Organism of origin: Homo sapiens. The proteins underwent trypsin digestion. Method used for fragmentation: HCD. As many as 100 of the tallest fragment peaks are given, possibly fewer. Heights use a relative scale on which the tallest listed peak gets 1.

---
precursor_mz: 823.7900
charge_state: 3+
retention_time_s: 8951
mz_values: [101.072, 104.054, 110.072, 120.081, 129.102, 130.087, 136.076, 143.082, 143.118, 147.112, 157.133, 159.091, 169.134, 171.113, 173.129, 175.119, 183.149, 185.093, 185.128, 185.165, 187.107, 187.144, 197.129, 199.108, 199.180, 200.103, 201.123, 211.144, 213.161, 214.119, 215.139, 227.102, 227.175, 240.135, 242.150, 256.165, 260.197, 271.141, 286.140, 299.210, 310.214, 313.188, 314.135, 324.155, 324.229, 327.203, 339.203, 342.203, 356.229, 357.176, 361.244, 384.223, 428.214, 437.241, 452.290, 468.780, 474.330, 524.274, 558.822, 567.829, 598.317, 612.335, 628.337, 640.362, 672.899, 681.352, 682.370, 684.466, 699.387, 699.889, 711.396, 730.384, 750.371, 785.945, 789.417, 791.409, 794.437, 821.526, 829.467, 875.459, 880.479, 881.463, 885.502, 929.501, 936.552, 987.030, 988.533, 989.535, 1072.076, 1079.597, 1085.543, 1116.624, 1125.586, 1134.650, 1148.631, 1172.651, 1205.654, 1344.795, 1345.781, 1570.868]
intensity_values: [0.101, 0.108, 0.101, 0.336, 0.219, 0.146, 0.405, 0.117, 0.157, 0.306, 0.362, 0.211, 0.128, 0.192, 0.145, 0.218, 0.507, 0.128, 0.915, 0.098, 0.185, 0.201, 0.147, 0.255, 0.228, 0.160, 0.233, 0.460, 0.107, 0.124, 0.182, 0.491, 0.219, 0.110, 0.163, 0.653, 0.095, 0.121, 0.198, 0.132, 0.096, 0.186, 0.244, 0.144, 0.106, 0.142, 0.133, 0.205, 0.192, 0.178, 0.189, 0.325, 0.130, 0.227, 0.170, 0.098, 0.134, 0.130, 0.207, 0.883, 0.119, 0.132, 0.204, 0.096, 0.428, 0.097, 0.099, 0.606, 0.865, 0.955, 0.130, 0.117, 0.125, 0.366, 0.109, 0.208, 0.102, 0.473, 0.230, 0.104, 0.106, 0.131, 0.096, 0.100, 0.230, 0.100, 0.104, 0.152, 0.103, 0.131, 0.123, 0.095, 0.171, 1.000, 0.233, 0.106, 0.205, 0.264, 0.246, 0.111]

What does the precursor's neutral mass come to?
2468.348 Da, which is the difference m/z − 1.00728 multiplied by 3.

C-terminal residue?
Residue: lysine (K).

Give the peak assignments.
147.112 [y1 +K] | 260.197 [y2 +L] | 361.244 [y3 +T] | 474.330 [y4 +L] | 684.466 [y6 +PL] | 821.526 [y7 +H] | 936.552 [y8 +N(+0.98)] | 468.780 [y8++] | 1134.650 [y10 +PT] | 567.829 [y10++] | 1344.795 [y12 +PL] | 672.899 [y12++] | 1570.868 [y14 +PE] | 785.945 [y14++] | 829.467 [y15++ +S] | 987.030 [y18++ +DVT] | 1072.076 [y20++ +GL] | 185.128 [b2 +IA] | 256.165 [b3 +A] | 327.203 [b4 +A] | 384.223 [b5 +G] | 612.335 [b7 +LD] | 711.396 [b8 +V] | 1125.586 [b12] | 129.102 [y1-H2O] | 130.087 [y1-NH3] | 558.822 [y10-H2O++] | 794.437 [b9-H2O] | 881.463 [b10-H2O] | 157.133 [a2] | 299.210 [a4] | 356.229 [a5] | 143.082 [internal AA] | 143.118 [internal GL-CO] | 171.113 [internal GL] | 173.129 [internal VT-CO] | 183.149 [internal PL-CO] | 185.093 [internal SP] | 187.144 [internal LT-CO] | 197.129 [internal LT-H2O] | 199.108 [internal PT] | 199.180 [internal LL-CO] | 200.103 [internal AAG] | 201.123 [internal VT] | 211.144 [internal PL] | 214.119 [internal AAA] | 215.139 [internal LT] | 227.102 [internal PE] | 227.175 [internal LL] | 242.150 [internal AGL] | 271.141 [internal AAAG] | 286.140 [internal GLD] | 313.188 [internal AAGL] | 314.135 [internal SPE] | 324.155 [internal PEP] | 324.229 [internal PLL] | 357.176 [internal AGLD] | 437.241 [internal PEPL] | 524.274 [internal PLPTN(+0.98)] | 110.072 [immonium H]

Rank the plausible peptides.
#1 IAAAGLDVTSPEPLPTN(+0.98)HPLLTLK	0.99